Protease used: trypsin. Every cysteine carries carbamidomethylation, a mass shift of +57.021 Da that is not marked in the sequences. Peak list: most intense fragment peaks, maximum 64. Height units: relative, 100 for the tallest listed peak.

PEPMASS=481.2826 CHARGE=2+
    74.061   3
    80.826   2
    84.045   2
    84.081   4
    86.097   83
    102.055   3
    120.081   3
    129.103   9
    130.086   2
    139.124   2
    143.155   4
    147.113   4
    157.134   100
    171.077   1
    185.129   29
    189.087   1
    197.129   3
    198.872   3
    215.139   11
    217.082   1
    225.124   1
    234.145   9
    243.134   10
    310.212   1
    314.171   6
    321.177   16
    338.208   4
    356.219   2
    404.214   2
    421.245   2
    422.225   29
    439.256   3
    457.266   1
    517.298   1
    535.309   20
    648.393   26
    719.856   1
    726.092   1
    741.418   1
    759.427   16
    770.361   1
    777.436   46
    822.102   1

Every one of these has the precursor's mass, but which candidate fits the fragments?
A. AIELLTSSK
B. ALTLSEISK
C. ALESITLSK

A, AIELLTSSK. The b and y ions that match come to 9 for A, 4 for B and 6 for C.

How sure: almost certain, 99%
Annotated peaks: 74.061 imm(T), 84.045 imm(E-H2O), 84.081 imm(K-NH3), 86.097 imm(L/I), 102.055 imm(E), 129.103 y1-H2O+, 130.086 y1-NH3+, 147.113 y1+, 157.134 a2+, 171.077 int(TS-H2O), 185.129 b2+, 189.087 int(TS), 197.129 int(LT-H2O), 215.139 int(LT), 225.124 int(IE-H2O), 234.145 y2+, 243.134 int(IE), 314.171 b3+, 321.177 y3+, 338.208 int(IEL-H2O), 356.219 int(IEL), 404.214 y4-H2O+, 422.225 y4+, 457.266 int(ELLT), 517.298 y5-H2O+, 535.309 y5+, 648.393 y6+, 759.427 y7-H2O+, 777.436 y7+